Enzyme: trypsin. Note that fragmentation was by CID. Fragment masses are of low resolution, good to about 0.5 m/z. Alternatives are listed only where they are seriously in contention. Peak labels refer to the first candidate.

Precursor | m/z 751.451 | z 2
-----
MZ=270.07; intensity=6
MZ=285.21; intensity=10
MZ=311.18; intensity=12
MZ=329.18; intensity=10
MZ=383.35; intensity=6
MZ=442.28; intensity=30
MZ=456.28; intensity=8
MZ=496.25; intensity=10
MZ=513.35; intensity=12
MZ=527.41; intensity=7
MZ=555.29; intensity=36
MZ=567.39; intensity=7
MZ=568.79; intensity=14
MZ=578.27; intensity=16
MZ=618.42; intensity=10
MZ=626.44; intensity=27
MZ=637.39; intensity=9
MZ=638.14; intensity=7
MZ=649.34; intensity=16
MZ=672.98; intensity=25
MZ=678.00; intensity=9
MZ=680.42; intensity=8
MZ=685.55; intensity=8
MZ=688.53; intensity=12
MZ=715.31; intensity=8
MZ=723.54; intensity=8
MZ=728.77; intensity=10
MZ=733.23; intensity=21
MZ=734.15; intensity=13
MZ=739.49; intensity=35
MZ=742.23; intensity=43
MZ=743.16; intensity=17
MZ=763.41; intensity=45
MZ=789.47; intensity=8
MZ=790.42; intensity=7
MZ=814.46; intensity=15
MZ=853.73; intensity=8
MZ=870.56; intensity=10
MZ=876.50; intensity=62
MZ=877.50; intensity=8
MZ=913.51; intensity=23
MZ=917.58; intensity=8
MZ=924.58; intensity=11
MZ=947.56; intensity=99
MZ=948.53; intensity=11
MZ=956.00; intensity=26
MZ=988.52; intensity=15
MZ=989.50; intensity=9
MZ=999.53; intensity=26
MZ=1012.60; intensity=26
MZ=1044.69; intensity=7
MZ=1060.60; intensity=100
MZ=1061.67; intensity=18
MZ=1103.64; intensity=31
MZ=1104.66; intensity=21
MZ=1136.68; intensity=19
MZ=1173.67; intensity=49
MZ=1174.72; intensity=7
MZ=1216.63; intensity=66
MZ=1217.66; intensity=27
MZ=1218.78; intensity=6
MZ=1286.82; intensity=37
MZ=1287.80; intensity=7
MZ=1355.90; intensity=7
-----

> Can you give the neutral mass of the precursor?
The calculation (m/z − 1.00728) × 2 returns 1500.887 Da.

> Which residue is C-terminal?
The residue is lysine (K).

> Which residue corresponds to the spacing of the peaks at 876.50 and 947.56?
For a gap of 71.06, the match is alanine (A), with residue mass 71.04.

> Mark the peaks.
1060.60 (y11); 947.56 (y10); 876.50 (y9); 1173.67 (y12); 763.41 (y8); 742.23 (p-18^2); 1286.82 (y13); 555.29 (b5); 739.49 (b7); 442.28 (b4); 626.44 (b6); 1061.67 (y11 isotope); 578.27 (y6); 649.34 (y7); 311.18 (b3-18); 948.53 (y10 isotope); 924.58 (b9); 329.18 (b3); 877.50 (y9 isotope); 527.41 (a5); 1287.80 (y13 isotope); 1355.90 (b14); 1174.72 (y12 isotope)

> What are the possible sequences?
{"SKLILAINAGSSSLK": "99%"}

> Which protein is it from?
Acetate kinase (ackA, A6QHP5), residues 2 to 16.

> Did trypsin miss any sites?
It contains 1, located after K2.